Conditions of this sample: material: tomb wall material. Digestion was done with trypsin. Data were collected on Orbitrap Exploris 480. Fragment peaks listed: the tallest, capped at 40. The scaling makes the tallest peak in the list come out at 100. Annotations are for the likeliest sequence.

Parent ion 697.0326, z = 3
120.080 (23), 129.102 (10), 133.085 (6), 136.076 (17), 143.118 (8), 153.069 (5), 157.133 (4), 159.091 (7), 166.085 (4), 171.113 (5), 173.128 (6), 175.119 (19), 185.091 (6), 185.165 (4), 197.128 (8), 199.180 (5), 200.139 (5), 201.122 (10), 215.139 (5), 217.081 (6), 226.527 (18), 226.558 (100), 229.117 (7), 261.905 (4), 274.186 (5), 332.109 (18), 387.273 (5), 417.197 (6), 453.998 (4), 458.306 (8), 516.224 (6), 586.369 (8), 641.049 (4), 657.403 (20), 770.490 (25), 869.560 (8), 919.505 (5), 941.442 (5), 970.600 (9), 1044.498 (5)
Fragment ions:
- 175.119: y1+
- 217.081: b2+
- 274.186: y2+
- 332.109: b3+
- 387.273: y3+
- 458.306: y4+
- 586.369: y5+
- 657.403: y6+
- 770.490: y7+
- 869.560: y8+
Possible sequences:
* TDDVAGDGTTTSVVLAQALVR (99%)
Molecular formula: C87H149N25O34; Calculated mass: 2088.0699 Da; Precursor error: +2.9 ppm; Intensity explained: 28%; Measured neutral mass: 2088.076 Da; Order not fixed by the main ion series: T1-D2, V4-V13